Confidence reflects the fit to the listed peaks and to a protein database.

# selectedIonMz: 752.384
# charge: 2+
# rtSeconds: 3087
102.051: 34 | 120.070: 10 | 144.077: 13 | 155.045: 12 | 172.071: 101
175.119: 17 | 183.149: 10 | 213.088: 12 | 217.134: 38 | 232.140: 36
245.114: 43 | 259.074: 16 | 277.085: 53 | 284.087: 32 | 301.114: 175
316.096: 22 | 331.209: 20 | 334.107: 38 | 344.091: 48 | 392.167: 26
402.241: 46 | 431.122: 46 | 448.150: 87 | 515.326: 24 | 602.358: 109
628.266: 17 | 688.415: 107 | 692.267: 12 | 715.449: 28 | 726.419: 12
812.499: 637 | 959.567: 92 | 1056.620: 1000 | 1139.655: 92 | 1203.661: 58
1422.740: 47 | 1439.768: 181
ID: NGEM(ox)PFPISLAVGR
Reliability: 0.99
Molecular formula: C66H106N18O20S
Monoisotopic mass: 1502.7551 Da
Intensity explained: 82%
Cleavages seen: 11 of 13
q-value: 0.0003
Measured neutral mass: 1502.753 Da
Residues whose order the peaks leave open: N1-G2, L10-A11
Matched peaks:
y1 175.119
y2 232.140
y3 331.209
y5 515.326
y6 602.358
y7 715.449
y8 812.499
y9 959.567
y10 1056.620
y11 1203.661
b2 172.071
b3 301.114
b4 448.150
b6 692.267
y11-64 1139.655
b2-17 155.045
b3-17 284.087
b4-17 431.122
a2 144.077
internal EM(ox)-18 259.074
internal EM(ox) 277.085
internal GEM(ox)-18 316.096
internal GEM(ox) 334.107
internal M(ox)PF 392.167

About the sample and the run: Cleaved with trypsin.